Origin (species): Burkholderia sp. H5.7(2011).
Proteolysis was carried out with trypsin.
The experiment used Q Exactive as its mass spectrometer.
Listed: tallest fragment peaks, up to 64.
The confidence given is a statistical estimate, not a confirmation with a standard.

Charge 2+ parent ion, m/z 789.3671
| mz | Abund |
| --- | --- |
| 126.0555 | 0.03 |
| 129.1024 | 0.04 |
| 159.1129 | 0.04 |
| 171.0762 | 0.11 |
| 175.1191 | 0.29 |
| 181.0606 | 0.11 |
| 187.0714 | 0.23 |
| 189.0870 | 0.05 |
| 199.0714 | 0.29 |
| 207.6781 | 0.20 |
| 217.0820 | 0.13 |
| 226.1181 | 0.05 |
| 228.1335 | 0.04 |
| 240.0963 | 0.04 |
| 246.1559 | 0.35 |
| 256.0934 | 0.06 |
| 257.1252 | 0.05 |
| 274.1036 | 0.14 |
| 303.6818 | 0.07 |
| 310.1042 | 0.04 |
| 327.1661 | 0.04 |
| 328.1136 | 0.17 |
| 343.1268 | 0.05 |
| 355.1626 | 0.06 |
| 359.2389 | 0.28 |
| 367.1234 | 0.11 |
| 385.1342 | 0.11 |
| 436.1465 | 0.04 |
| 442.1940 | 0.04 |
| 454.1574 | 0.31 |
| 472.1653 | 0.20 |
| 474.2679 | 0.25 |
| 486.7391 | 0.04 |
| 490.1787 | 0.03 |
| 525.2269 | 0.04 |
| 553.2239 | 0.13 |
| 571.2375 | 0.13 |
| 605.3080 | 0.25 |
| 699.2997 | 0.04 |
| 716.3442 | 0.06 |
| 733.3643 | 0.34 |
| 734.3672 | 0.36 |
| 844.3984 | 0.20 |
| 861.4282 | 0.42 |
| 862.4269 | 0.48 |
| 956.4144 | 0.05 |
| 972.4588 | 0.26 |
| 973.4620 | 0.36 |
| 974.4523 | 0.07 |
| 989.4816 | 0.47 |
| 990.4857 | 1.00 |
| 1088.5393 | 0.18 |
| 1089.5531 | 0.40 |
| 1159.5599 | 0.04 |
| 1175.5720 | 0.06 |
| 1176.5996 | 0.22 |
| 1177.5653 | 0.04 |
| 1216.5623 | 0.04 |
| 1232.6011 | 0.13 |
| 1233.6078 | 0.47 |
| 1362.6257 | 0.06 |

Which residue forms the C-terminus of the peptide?
R (arginine).

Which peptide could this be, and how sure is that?
ESEGSVQQQMDIAR - high

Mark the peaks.
* 175.1191 = y1+
* 187.0714 = internal EG
* 189.0870 = a2+
* 199.0714 = b2-H2O+
* 217.0820 = b2+
* 228.1335 = internal VQ
* 246.1559 = y2+
* 256.0934 = internal SEG-H2O
* 257.1252 = internal QQ
* 274.1036 = internal SEG
* 328.1136 = b3-H2O+
* 359.2389 = y3+
* 385.1342 = b4-H2O+
* 472.1653 = b5-H2O+
* 474.2679 = y4+
* 486.7391 = y8-NH3++
* 490.1787 = b5+
* 571.2375 = b6-H2O+
* 605.3080 = y5+
* 699.2997 = b7-H2O+
* 716.3442 = y6-NH3+
* 733.3643 = y6+
* 844.3984 = y7-NH3+
* 861.4282 = y7+
* 972.4588 = y8-NH3+
* 989.4816 = y8+
* 1088.5393 = y9+
* 1175.5720 = y10+
* 1232.6011 = y11+

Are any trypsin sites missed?
It has none.

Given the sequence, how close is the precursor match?
The error is +2.9 ppm, given a calculated m/z of 789.3648.

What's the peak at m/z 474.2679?
The signal at m/z 474.2679 corresponds to y4+, namely the last 4 residues (DIAR), charge 1+.

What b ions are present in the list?
b2 and b5.